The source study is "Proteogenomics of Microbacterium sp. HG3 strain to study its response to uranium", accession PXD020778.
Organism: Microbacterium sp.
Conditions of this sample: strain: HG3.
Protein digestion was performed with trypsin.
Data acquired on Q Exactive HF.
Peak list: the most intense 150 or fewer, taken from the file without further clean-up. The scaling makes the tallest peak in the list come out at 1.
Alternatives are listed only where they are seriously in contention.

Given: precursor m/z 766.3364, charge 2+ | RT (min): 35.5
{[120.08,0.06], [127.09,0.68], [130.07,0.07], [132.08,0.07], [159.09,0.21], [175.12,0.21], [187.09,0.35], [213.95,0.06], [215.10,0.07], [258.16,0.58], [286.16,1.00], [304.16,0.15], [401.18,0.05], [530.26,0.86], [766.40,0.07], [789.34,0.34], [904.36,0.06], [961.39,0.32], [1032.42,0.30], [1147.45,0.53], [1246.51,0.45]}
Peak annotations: b2 286.16; y4 530.26; a2 258.16; y11 1147.45; y12 1246.51; y7 789.34; y9 961.39; y10 1032.42; y1 175.12; Imm-W 159.09; y2 304.16; int VD 215.10; y8 904.36; int WVD 401.18
Peptide matches:
1) VWVDAGDGSDPEER (confidence 0.99)
Theoretical neutral mass: 1530.6587 Da
Error: -0.3 ppm
Matched intensity: 79%
Backbone bonds with an ion: 9 of 13
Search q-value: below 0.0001